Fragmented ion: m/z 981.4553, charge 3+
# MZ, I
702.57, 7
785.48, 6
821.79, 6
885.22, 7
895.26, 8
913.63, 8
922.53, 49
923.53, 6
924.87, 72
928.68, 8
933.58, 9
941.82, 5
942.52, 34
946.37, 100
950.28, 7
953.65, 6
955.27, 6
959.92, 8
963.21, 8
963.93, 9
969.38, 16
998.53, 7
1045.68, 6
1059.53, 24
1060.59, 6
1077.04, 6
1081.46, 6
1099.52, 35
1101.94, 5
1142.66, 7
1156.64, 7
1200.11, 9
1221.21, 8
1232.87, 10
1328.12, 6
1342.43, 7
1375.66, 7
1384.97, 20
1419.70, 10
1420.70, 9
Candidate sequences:
- QIPSPSEQMTPDTEENVIDEAEDVIR (60%)
Neutral mass: 2941.344 Da
Fragment annotation: 702.57 (y6), 946.37 (y8), 1059.53 (y9), 922.53 (y16++), 998.53 (b9), 1099.52 (b10), 942.52 (b17++), 1156.64 (b21++), 1221.21 (b22++), 1328.12 (b24++), 1384.97 (b25++), 913.63 (y16-H2O++), 963.93 (y17-H2O++), 1081.46 (b10-H2O), 933.58 (b17-H2O++), 1375.66 (b25-H2O++), 1060.59 (y9 isotope)

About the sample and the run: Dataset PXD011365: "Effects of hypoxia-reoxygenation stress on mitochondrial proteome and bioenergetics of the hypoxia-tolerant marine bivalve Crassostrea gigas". Sample from Magallana gigas. Sample details: material: gill mitochondria; extract: phosphoprotein-enriched mitochondrial proteins. Peptides were generated by digestion with trypsin. Fragments were measured at unit resolution, so match them within 0.5 m/z.